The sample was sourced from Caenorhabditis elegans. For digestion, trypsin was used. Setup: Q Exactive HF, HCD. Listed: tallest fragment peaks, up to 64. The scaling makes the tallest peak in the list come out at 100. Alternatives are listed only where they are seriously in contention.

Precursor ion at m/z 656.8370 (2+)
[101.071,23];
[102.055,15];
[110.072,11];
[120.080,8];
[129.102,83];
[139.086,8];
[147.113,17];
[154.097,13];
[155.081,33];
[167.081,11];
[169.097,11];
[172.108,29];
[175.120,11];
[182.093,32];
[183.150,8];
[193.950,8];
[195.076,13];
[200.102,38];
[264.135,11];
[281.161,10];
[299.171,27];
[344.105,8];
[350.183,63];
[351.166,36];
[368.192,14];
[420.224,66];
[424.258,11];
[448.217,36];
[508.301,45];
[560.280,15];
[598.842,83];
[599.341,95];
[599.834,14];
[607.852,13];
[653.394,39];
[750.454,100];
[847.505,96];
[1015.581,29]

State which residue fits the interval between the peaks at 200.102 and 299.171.
The spacing comes out at 99.069. That corresponds to valine (V), residue mass 99.068.

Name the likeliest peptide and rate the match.
QAVS(ph)PPPAAGPIK, 0.99

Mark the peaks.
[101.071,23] a1;
[102.055,15] ?;
[110.072,11] ?;
[120.080,8] ?;
[129.102,83] y1-H2O;
[139.086,8] ?;
[147.113,17] y1;
[154.097,13] ?;
[155.081,33] internal GP;
[167.081,11] ?;
[169.097,11] internal PA;
[172.108,29] a2;
[175.120,11] ?;
[182.093,32] b2-H2O;
[183.150,8] ?;
[193.950,8] ?;
[195.076,13] ?;
[200.102,38] b2;
[264.135,11] ?;
[281.161,10] b3-H2O;
[299.171,27] b3;
[344.105,8] ?;
[350.183,63] ?;
[351.166,36] ?;
[368.192,14] b4-H3PO4;
[420.224,66] ?;
[424.258,11] y9 2+;
[448.217,36] ?;
[508.301,45] y11-H3PO4 2+;
[560.280,15] ?;
[598.842,83] ?;
[599.341,95] ?;
[599.834,14] ?;
[607.852,13] precursor-H3PO4 2+;
[653.394,39] y7;
[750.454,100] y8;
[847.505,96] y9;
[1015.581,29] y11-H3PO4

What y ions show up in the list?
y1, y7, y8 and y9.

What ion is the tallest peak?
The annotation at m/z 750.454 is y8, which stands for the last 8 residues (PPAAGPIK), charge 1+.